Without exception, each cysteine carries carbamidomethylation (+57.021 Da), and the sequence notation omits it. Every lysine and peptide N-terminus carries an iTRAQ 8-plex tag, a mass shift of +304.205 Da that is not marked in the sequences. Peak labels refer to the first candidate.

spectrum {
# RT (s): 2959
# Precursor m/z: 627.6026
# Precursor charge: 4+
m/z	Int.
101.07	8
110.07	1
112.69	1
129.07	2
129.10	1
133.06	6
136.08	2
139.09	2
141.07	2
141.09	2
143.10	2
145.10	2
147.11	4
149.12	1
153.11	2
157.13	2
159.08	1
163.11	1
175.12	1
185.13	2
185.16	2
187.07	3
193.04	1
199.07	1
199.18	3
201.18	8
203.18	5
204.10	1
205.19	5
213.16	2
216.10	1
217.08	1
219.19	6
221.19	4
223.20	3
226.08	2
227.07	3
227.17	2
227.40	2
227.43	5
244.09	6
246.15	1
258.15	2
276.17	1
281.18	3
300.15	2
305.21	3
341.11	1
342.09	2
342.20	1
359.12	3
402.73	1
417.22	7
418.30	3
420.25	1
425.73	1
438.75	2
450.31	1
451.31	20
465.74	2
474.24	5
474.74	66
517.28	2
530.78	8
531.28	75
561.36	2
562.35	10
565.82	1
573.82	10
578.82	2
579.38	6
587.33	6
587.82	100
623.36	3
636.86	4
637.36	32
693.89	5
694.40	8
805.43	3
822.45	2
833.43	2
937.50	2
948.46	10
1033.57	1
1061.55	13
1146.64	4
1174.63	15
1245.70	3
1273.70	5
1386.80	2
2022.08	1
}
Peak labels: 101.07 [imm Q] | 157.13 [int LA-CO] | 159.08 [int AD-CO] | 185.13 [int LA] | 185.16 [int LV-CO] | 187.07 [int AD] | 199.18 [int LL-CO] | 213.16 [int LV] | 227.17 [int LL] | 244.09 [int QD] | 300.15 [int LAD] | 305.21 [tag ion] | 402.73 [y4-H2O++] | 417.22 [b4++] | 451.31 [y1] | 465.74 [b5-H2O++] | 474.74 [b5++] | 531.28 [b6++] | 561.36 [y2-H2O] | 562.35 [y2-NH3] | 578.82 [b7-H2O++] | 579.38 [y2] | 587.82 [b7++] | 637.36 [b8++] | 693.89 [b9++] | 694.40 [y3] | 805.43 [y4-NH3] | 822.45 [y4] | 833.43 [b4] | 937.50 [y5] | 948.46 [b5] | 1061.55 [b6] | 1146.64 [a7] | 1174.63 [b7] | 1245.70 [a8] | 1273.70 [b8] | 1386.80 [b9]
Candidates:
#1 REQDDLLVLLADQDQK | secure
Mods: only the fixed ones | Calculated mass: 2506.3852 Da | Error: -1.6 ppm | Share of listed intensity explained: 74% | Bond coverage: 11 of 15 | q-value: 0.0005 | Observed mass: 2506.381 Da | Order not fixed by the main ion series: R1-D4, L10-A11

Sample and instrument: This one is from Capra hircus. The sample: strain: Anhui white goat; material: ovary; itraq mix: prepubertal and pubertal ovaries. Proteins were proteolysed with trypsin. Note that the instrument was Q Exactive HF.